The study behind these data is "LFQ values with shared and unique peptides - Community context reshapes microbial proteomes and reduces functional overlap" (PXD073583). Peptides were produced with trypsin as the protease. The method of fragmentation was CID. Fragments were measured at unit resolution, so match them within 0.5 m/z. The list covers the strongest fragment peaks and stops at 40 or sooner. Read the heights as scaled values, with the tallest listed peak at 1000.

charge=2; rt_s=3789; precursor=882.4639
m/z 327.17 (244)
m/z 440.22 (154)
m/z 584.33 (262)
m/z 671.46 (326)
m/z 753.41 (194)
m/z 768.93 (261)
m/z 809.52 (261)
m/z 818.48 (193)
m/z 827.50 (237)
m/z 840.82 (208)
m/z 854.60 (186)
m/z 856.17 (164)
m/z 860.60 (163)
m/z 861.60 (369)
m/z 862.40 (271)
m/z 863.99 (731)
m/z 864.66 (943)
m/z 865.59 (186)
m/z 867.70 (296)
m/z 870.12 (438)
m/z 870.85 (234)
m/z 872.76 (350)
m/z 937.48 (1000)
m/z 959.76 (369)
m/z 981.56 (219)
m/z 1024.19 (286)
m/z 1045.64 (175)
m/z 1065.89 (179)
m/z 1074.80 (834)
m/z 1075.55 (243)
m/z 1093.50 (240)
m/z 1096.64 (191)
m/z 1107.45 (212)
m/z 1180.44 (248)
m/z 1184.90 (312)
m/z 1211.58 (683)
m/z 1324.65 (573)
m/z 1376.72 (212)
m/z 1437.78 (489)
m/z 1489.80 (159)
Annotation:
327.17,b3
440.22,b4
584.33,y5
671.46,y6
768.93,y13²⁺
818.48,y7
981.56,y8
1093.50,b9
1096.64,y9
1180.44,b10
1211.58,y10
1324.65,y11
1376.72,b12
1437.78,y12
1489.80,b13
Leading candidate: NLVIIDDYM[+15.9949]SPVLQK (confidence 0.99)
Formula: C79H130N18O25S
Calculated mass: 1762.9175 Da
Precursor error: -2.4 ppm
Share of listed intensity explained: 34%
From protein: Exopolyphosphatase / guanosine-5'-triphosphate,3'-diphosphate pyrophosphatase (SAMN02745229_00943, A0A1M5W7W5)
Residues whose order the peaks leave open: N1-L2, P11-V12, Q14-K15